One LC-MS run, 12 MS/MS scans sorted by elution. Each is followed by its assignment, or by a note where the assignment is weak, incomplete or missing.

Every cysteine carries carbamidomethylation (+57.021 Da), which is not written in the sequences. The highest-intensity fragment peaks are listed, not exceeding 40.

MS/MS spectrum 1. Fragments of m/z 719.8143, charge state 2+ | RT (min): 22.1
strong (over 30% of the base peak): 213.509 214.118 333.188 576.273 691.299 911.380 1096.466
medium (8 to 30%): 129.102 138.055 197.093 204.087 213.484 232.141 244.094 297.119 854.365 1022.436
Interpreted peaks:
197.09 b2-NH3
214.12 b2
232.14 y2
244.09 internal-NE
333.19 y3
576.27 y5
691.30 y6
854.37 y7
911.38 y8
1096.47 y10
Possible identities:
1. VNEGQGYDQN(deam)TGR - fairly high, 95%

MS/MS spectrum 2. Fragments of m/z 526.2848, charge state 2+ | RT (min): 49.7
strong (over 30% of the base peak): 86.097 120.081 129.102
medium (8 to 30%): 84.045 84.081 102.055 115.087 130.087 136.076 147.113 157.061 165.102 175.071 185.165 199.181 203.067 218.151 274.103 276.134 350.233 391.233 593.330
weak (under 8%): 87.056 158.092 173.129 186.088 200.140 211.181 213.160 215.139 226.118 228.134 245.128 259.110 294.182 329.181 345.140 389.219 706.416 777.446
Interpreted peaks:
84.08 K-NH3 immonium
86.10 L/I immonium
120.08 F immonium
129.10 y1-H2O
130.09 y1-NH3
147.11 y1
175.07 a2
203.07 b2
215.14 internal-IT
245.13 internal-PF
274.10 b3
294.18 y2
345.14 b4
391.23 y3
593.33 y5
706.42 y6
777.45 y7
Possible identities:
1. SDAAITTPFK selected as M+1 - fairly high, 90%

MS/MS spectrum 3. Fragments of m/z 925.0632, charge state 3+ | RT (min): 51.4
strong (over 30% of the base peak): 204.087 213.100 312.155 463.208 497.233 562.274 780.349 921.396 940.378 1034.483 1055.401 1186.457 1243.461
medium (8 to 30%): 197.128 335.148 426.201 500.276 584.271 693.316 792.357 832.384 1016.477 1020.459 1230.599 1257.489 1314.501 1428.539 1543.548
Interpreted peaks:
197.13 internal-PV
312.16 internal-PVD
335.15 y2
463.21 y3
497.23 internal-PVDNA
562.27 y4
693.32 y5
780.35 y6
792.36 b7
921.40 b8
940.38 y7
1016.48 b9-H2O
1034.48 b9
1055.40 y8
1186.46 y9
1230.60 b11
1243.46 y10
1314.50 y11
1428.54 y12
1543.55 y13
Possible identities:
1. TTCGTKE(me)EIPVDNAGMDCSMVQCR - low, 45%
2. TTCGTK(me)EEIPVDNAGMDCSMVQCR - very low, 30%
3. TTCGTKEE(me)IPVDNAGMDCSMVQCR - very low, 10%
The site of the modification is ambiguous.

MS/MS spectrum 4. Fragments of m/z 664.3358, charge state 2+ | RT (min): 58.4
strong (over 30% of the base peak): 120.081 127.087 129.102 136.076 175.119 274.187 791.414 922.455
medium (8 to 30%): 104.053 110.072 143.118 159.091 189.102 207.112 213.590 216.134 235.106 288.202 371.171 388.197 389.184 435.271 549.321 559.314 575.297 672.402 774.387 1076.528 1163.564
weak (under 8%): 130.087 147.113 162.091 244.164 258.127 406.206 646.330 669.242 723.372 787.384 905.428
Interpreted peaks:
104.05 M immonium
120.08 F immonium
175.12 y1
207.11 a2
235.11 b2
288.20 y2
388.20 b3-H2O
389.18 b3-NH3
406.21 b3
435.27 y3
646.33 y5-NH3
774.39 y6-NH3
791.41 y6
905.43 y7-NH3
922.46 y7
1076.53 y8-NH3
1163.56 y9-NH3
Possible identities:
1. FSK(carb)MQNNFLR - fairly high, 90%

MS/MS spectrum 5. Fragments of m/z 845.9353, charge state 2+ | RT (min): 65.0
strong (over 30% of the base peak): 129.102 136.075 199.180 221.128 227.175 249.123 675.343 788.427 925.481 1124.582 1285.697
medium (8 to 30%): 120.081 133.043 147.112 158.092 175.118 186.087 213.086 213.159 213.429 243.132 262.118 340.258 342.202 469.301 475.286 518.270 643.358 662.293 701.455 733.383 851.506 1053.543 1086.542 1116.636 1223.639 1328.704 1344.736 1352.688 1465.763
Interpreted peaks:
120.08 F immonium
129.10 y1-H2O
147.11 y1
221.13 a2
249.12 b2
342.20 internal-LEV
1116.64 y9
1328.70 y11
Possible identities:
1. TFNPDTNLEVK(carb)IEK - very low, 30%

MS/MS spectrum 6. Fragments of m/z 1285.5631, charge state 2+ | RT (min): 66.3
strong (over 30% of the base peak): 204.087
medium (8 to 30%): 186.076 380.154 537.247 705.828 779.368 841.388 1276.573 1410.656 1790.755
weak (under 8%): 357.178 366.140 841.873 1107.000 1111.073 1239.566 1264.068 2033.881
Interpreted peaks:
537.25 y4
705.83 y11 2+
779.37 y6
841.39 y14 2+
1107.00 y18 2+
1276.57 p-H2O 2+
1410.66 y11
2033.88 b17
Possible identities:
1. IN(deam)ELCEEGVDCSIRDLETTCR - low, 55%
2. INELCEEGVDCSIRDLETTCR selected as M+1 - very low, 30%
The extra dalton could be deamidation or an isotope peak.

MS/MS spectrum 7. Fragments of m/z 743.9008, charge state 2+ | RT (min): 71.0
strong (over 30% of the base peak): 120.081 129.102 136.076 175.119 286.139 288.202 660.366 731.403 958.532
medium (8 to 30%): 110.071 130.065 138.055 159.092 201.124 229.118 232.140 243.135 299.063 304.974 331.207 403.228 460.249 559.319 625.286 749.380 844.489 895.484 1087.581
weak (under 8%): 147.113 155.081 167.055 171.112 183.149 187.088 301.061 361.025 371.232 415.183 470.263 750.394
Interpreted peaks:
171.11 b2
175.12 y1
201.12 internal-TV
229.12 internal-DL
232.14 y2
243.14 internal-LE
286.14 b3
331.21 y3
415.18 internal-GDLE
460.25 y4
470.26 internal-LENI
559.32 y5
625.29 b6-NH3
660.37 y6
731.40 y7
844.49 y8
958.53 y9
1087.58 y10
Possible identities:
1. LGDLENIATVEVGR selected as M+1 - high, 99%

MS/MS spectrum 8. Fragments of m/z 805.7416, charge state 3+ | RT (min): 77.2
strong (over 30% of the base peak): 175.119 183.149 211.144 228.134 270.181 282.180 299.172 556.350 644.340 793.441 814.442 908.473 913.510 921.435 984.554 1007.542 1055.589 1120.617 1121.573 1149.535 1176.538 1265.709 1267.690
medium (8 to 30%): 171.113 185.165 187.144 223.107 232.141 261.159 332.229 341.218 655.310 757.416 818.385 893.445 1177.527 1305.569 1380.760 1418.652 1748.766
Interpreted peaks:
332.23 y3
793.44 y8
908.47 y9
1007.54 y10
1120.62 y11
1267.69 y12
1380.76 y13
Possible identities:
1. STM(ox)NQEIDVIFLVDSSTSVGKK selected as M+1 - medium, 80%
2. STM(ox)N(deam)QEIDVIFLVDSSTSVGKK - very low, 10%
The extra dalton could be deamidation or an isotope peak.

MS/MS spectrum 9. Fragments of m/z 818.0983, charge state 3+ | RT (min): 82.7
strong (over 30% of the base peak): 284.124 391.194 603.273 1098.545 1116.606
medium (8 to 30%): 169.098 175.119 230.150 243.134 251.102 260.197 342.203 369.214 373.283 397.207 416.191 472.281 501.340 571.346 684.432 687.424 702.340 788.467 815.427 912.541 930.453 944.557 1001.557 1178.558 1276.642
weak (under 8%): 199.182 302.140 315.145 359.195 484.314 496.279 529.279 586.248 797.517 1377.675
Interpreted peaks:
230.15 b2
260.20 y2
342.20 internal-ELV
359.20 b3
373.28 y3
416.19 internal-TWQ
472.28 b4
484.31 y4-NH3
501.34 y4
529.28 internal-TWQL
571.35 b5
684.43 b6
687.42 y5
788.47 y6
797.52 b7
912.54 b8
944.56 y8
1116.61 y10
1276.64 y11
1377.68 y12
Possible identities:
1. TKELVLLDYTCN(deam)GGVTWQLLK - fairly high, 95%

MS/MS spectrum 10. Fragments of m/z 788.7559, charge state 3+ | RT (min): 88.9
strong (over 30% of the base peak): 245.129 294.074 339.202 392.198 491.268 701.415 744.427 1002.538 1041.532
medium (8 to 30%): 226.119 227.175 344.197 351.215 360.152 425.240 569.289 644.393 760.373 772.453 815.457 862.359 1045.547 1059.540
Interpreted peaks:
245.13 b2
344.20 internal-PFV
392.20 b3
425.24 internal-PIVD
491.27 b4
701.42 b6
744.43 y6
815.46 y7
1041.53 b10-H2O
1045.55 y9
1059.54 b10
Possible identities:
1. FPFVPIVDGSFLTEAPEK(carb)SIK - very low, 30%
2. FPFVPIVDGSFLTEAPEK(carb)SLK - very low, 10%
Leucine and isoleucine cannot be told apart here.

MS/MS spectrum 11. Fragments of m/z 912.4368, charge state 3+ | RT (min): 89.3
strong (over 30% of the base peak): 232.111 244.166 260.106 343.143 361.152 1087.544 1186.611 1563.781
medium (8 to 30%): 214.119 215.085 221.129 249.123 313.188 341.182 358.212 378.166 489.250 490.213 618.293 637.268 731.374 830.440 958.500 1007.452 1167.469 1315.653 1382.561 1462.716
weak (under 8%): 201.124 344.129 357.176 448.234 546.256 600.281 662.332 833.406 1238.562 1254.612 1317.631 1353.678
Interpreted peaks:
214.12 b2
313.19 b3
448.23 y3
662.33 y5
1007.45 y8
1167.47 y9
1382.56 y12
Possible identities:
1. NVVVGGVVYYMGIGSACTEDVDICR selected as M+2 - fairly high, 90%

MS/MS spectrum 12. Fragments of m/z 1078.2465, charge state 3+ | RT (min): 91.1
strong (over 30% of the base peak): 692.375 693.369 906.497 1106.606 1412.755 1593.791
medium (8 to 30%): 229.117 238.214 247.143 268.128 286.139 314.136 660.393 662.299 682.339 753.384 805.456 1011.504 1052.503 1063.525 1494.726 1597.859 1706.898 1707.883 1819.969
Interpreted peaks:
229.12 b2
660.39 y6
1052.50 b10
1412.76 y13
1494.73 b14
1593.79 b15
1706.90 b16
1819.97 b17
Possible identities:
1. DLMATNGVIHVIDDVIIPDEALNILELASK selected as M+1 - low, 60%

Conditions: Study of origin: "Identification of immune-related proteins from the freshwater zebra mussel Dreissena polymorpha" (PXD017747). The sample was prepared from Dreissena polymorpha. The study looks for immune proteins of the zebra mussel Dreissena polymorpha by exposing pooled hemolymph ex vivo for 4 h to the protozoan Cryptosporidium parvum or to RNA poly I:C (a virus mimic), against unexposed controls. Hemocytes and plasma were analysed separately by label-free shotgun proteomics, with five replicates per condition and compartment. Enzyme used for proteolysis: trypsin. The spectra were recorded on Q Exactive HF.